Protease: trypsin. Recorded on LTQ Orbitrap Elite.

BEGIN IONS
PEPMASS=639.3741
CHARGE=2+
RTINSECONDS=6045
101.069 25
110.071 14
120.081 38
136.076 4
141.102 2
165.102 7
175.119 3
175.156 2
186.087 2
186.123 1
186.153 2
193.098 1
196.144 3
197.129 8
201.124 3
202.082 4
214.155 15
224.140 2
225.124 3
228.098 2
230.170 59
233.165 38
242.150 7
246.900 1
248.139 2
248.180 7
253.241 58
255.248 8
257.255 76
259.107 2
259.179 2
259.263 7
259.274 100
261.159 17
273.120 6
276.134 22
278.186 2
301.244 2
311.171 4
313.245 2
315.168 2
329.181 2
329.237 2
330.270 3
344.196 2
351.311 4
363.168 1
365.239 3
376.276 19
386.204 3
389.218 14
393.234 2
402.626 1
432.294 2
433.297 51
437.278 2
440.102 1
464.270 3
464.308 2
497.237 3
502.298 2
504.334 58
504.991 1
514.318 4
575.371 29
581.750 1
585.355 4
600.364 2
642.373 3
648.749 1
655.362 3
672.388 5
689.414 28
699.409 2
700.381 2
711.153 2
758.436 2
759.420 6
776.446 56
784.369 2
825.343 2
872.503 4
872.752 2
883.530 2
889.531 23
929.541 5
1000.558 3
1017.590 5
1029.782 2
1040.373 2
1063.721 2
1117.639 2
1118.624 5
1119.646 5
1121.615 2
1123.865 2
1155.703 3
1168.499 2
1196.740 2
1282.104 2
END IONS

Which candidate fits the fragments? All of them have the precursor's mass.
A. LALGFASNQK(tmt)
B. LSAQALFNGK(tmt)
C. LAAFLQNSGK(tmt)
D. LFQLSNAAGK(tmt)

LFQLSNAAGK(tmt), labeled D. Counting the matched b and y ions gives 4 for A, 3 for B, 2 for C and 11 for D.

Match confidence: high, 99%
Peak assignments:
376.276 → y1
433.297 → y2
504.334 → y3
575.371 → y4
689.414 → y5
776.446 → y6
889.531 → y7
1017.590 → y8
261.159 → b2
389.218 → b3
502.298 → b4
672.388 → y5-NH3
758.436 → y6-H2O
759.420 → y6-NH3
872.503 → y7-NH3
1000.558 → y8-NH3
233.165 → a2
186.087 → internal NA
201.124 → internal LS
202.082 → internal SN
214.155 → internal QL-CO
242.150 → internal QL
248.139 → internal FQ-CO
273.120 → internal SNA
276.134 → internal FQ
311.171 → internal QLS-H2O
315.168 → internal LSN
329.181 → internal QLS
386.204 → internal LSNA
120.081 → imm. F
230.170 → intact tag